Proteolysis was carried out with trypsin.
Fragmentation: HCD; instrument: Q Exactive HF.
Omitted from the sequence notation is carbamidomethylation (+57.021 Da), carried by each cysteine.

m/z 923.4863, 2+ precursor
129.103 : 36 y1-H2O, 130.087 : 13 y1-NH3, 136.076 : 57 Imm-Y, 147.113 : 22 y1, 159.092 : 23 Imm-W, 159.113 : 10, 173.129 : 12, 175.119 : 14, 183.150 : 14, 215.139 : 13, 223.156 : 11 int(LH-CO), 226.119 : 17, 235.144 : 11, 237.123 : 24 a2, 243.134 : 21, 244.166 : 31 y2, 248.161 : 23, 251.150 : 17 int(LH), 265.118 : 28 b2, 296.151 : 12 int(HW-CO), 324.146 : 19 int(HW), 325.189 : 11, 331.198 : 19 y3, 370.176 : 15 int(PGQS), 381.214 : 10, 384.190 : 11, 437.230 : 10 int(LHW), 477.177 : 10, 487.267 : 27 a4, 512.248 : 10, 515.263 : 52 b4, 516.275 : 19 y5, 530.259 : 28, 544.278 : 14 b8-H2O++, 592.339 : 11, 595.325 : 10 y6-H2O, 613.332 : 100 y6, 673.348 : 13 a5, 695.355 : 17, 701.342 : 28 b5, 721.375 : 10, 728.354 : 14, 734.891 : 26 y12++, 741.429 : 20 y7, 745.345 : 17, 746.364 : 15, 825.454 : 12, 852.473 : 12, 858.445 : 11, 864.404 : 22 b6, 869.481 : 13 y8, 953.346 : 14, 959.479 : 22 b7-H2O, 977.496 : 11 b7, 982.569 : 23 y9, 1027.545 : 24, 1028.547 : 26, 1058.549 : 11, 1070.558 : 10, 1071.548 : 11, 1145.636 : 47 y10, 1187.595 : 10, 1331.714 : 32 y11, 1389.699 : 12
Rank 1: TYLHWYLQKPGQSPK
Confidence: firm
Mods: none
Molecular formula: C88H128N22O22
Precursor mass error: +0.4 ppm
Matched intensity: 64%
Cleavages seen: 12 of 14
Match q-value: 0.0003
Precursor neutral mass: 1844.958 Da